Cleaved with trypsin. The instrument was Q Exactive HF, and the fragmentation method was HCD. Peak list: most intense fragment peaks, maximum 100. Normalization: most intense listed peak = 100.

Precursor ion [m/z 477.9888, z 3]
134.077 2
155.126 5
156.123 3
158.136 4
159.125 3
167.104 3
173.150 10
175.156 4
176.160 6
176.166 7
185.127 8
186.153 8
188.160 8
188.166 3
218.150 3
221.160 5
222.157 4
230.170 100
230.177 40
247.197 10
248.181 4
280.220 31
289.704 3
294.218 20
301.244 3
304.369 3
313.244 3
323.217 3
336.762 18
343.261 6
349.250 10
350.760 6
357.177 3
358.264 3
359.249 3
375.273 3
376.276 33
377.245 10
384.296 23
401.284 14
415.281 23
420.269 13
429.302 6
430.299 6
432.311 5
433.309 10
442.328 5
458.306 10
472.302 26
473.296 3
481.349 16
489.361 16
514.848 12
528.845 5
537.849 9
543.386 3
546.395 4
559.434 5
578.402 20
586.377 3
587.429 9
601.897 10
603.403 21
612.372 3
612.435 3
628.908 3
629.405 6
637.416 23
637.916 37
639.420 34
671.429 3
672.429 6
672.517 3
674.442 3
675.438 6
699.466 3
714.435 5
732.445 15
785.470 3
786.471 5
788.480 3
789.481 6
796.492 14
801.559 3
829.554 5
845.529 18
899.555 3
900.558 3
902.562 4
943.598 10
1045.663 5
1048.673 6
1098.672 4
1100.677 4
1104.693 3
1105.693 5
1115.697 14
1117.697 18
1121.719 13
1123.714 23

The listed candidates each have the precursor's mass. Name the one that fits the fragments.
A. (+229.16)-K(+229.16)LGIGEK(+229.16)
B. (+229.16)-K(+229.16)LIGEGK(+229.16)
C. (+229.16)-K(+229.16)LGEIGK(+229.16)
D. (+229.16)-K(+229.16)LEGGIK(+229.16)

Selected: D, (+229.16)-K(+229.16)LEGGIK(+229.16). Count the b and y ions that match: 7 for A, 7 for B, 7 for C and 13 for D.

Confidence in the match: 90%
Peak identities:
230.170 intact tag
376.276 y1
472.302 b5 2+
415.281 b3 2+
603.403 y4
294.218 b1 2+
845.529 y6
489.361 y2
732.445 y5
943.598 b5
587.429 b1
350.760 b2 2+
714.435 y5-H2O
829.554 b3
528.845 b6 2+
559.434 a1
357.177 internal-LEGG
586.377 y4-NH3
359.249 y1-NH3
801.559 a3
358.264 y1-H2O
672.517 a2